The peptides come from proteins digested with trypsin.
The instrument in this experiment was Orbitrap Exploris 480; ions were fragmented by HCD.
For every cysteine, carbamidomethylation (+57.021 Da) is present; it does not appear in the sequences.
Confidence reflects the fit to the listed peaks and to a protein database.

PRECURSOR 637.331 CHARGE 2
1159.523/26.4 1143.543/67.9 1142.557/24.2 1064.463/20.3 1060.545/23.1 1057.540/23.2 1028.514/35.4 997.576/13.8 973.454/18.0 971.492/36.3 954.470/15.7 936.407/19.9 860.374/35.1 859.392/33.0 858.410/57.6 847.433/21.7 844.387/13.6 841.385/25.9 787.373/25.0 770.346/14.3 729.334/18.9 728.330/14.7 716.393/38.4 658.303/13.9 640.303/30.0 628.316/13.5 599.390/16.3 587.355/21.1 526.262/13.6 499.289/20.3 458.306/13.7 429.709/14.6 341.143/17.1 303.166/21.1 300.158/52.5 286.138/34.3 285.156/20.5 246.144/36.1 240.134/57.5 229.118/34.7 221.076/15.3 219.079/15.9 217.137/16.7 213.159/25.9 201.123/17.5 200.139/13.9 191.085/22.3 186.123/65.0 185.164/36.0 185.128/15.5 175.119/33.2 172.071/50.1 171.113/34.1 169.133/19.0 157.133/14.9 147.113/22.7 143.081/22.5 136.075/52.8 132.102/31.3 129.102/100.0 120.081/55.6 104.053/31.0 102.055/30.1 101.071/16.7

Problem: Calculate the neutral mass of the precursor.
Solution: (m/z − 1.00728) × 2 = 1272.647 Da.

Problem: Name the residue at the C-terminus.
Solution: L/I (leucine or isoleucine).

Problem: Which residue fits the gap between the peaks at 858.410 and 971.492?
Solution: The two peaks differ by 113.082; this matches leucine or isoleucine (L/I), residue mass 113.084.

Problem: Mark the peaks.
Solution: 132.10 is y1; 246.14 is y2; 303.17 is y3; 186.12 is b2; 526.26 is b5; 640.30 is b6; 787.37 is b7; 858.41 is b8; 429.71 is b8²⁺; 971.49 is b9; 1028.51 is b10; 1142.56 is b11; 229.12 is y2-NH3; 285.16 is y3-H2O; 286.14 is y3-NH3; 770.35 is b7-NH3; 841.39 is b8-NH3; 954.47 is b9-NH3; 341.14 is NPE internal; 102.06 is imm. E; 120.08 is imm. F

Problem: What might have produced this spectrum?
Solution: {"GKNPENFALGNI": "secure, 99%"}
Probable co-eluting peptide: ETGRVDYDQMEEVALR/3 at m/z 637.63, with 175.12 is y1; 458.31 is y4; 716.39 is y6; 847.43 is y7; 936.41 is b8; 1064.46 is b9